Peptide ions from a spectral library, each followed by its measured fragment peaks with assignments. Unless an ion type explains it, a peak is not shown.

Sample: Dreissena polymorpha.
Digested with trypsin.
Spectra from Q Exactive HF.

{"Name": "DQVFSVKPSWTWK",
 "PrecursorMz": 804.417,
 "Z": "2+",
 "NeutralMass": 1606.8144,
 "peaks": [[244.0926,100,"b2"],[343.1609,30,"b3"],[129.1022,26,"y1-H2O"],[159.0915,19,"immonium W"],[1118.6036,16,"y9"],[1265.6719,14,"y10"],[932.5027,14,"y7"],[333.1917,12,"y2"],[120.0806,11,"immonium F"],[147.1128,11,"y1"],[227.0660,11,"b2-NH3"],[316.1654,10,"y2-NH3"],[786.3974,9,"y6-H2O"],[130.0862,7,"y1-NH3"],[472.2167,7,"b4-H2O"],[226.0814,7,"b2-H2O"],[434.2398,6,"y3"],[1364.7361,5,"y11"],[633.3361,5,"y10++"],[1031.5643,4,"y8"],[216.0978,4,"a2"],[914.4817,4,"y7-H2O"],[620.3171,4,"y4"],[490.2297,3,"b4"],[326.1351,3,"b3-NH3"],[288.1355,2,"internal WT"],[1247.6602,2,"y10-H2O"],[371.1698,2,"internal PSW"],[559.2493,2,"b5-H2O"],[499.2693,2,"internal KPSW"],[247.1429,2,"internal VF"],[915.4722,2,"y7-NH3"],[219.1493,2,"internal VF-CO"],[235.1070,2,"internal FS"],[228.1342,2,"internal QV"]]}
Match probability: 0.99

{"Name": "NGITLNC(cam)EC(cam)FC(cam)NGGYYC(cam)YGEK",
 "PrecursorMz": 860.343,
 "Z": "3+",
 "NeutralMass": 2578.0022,
 "peaks": [[656.2713,100,"y5"],[819.3292,97,"y6"],[285.1563,93,"b3"],[496.2393,89,"y4"],[1096.4525,77,"y9"],[1039.4186,60,"y8"],[333.1759,53,"y3"],[368.1912,48,"b4-H2O"],[1210.4854,40,"y10"],[386.2029,39,"b4"],[982.4041,24,"y7"],[1193.4545,21,"y10-NH3"],[275.0806,20,"internal NC(cam)"],[324.1016,19,"internal YC(cam)"],[1354.5088,18,"y11-NH3 M+1"],[332.0999,17,"internal C(cam)NG"],[450.1104,17,"internal C(cam)EC(cam)"],[404.1234,17,"internal NC(cam)E"],[280.1106,16,"internal C(cam)F-CO"],[215.1384,16,"internal IT"],[1353.5089,16,"y11-NH3"],[381.1221,16,"internal C(cam)YG"],[308.1073,14,"internal C(cam)F"],[272.1616,14,"internal GIT"],[229.0936,13,"internal NGG"],[228.1335,13,"internal LN"],[258.1461,12,"y2-H2O"],[369.1790,12,"b4-NH3"],[290.0797,12,"internal C(cam)E"]]}
Match probability: 0.99

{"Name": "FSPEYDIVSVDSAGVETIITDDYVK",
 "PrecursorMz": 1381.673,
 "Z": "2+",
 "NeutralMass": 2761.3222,
 "peaks": [[505.1919,100,"internal PEYD"],[1811.9034,55,"y17"],[1625.7876,48,"y15"],[853.4299,45,"y7"],[740.3451,43,"y6"],[227.1024,40,"internal PE"],[1352.6946,35,"y12"],[618.2758,33,"internal PEYDI"],[1910.9775,31,"y18"],[1510.7661,30,"y14"],[390.1657,28,"internal PEY"],[717.3461,20,"internal PEYDIV"],[1196.6029,20,"y10"],[1724.8564,17,"y16"],[1067.5643,16,"y9"],[852.3786,16,"b7"],[1423.7269,15,"y13"],[524.2691,13,"y4"],[966.5210,11,"y8"],[639.3000,11,"y5"],[804.3804,10,"y15-H2O++"],[834.3609,10,"b7-H2O"],[951.4487,10,"b8"],[739.2885,9,"b6"],[314.1351,9,"internal SPE"],[409.2457,9,"y3"],[199.1070,9,"internal PE-CO"],[721.2774,9,"b6-H2O"],[461.1967,8,"b4"],[824.3829,8,"a7"],[2024.0344,8,"y19"],[624.2674,7,"b5"],[933.4306,7,"b8-H2O"],[246.1806,6,"y2"],[279.0971,6,"internal YD"],[2139.0762,6,"y20"],[392.1808,6,"internal YDI"],[1793.8564,5,"y17-H2O"],[1607.7623,5,"y15-H2O"],[596.2672,5,"a5"],[1295.6670,4,"y11"],[229.1169,4,"internal DI"]]}
Match probability: 0.99

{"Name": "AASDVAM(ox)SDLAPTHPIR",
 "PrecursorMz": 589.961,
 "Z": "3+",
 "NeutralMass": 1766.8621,
 "peaks": [[720.4150,100,"y6"],[385.2558,48,"y3"],[791.4524,39,"y7"],[143.0814,34,"b2"],[1106.5961,29,"y10"],[175.1189,24,"y1"],[904.5376,21,"y8"],[397.2086,18,"internal DLAP"],[360.7114,16,"y6++"],[1019.5640,15,"y9"],[522.3188,15,"y4"],[302.1351,15,"internal SDV"],[345.1396,12,"b4"],[606.3311,11,"y5-NH3"],[203.0656,11,"internal SD"],[327.1290,11,"b4-H2O"],[421.1370,11,"internal AM(ox)SD"],[219.0797,10,"internal AM(ox)"],[274.1027,10,"internal ASD"],[187.1077,10,"internal DV-CO"],[623.3652,8,"y5"],[350.1022,8,"internal M(ox)SD"],[373.1725,8,"internal ASDV"],[230.1136,5,"b3"],[316.1491,5,"internal SDL"],[261.6597,5,"y4++"],[215.1029,4,"internal DV"],[1189.6344,4,"y11-CH4SO"],[256.0928,4,"internal ASD-H2O"],[396.2296,4,"y7++"],[171.1122,4,"internal VA"]]}
Match probability: 0.99

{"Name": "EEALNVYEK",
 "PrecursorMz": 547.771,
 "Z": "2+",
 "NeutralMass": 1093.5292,
 "peaks": [[136.0756,100,"immonium Y"],[86.0969,63,"immonium L/I"],[129.1023,53,"y1-H2O"],[265.1183,35,"internal YE-CO"],[652.3296,31,"y5"],[147.1127,27,"y1"],[439.2182,26,"y3"],[84.0813,23,"immonium K-NH3"],[231.0977,20,"a2"],[84.0449,20,"immonium E-H2O"],[102.0555,17,"a1"],[241.0813,17,"b2-H2O"],[186.1239,15,"internal NV-CO"],[293.1127,14,"internal YE"],[836.4507,14,"y7"],[157.1333,14,"internal AL-CO"],[312.1190,13,"b3-H2O"],[258.1448,13,"y2-H2O"],[276.1559,13,"y2"],[130.0863,12,"y1-NH3"],[538.2901,12,"y4"],[765.4163,11,"y6"],[228.1343,11,"internal LN"],[214.1181,10,"internal NV"],[299.1696,10,"internal ALN"],[259.0925,7,"b2"],[635.3025,7,"y5-NH3"],[185.1281,6,"internal AL"],[398.2400,6,"internal ALNV"],[377.1807,5,"internal NVY"],[327.2029,5,"internal LNV"]]}
Match probability: 0.99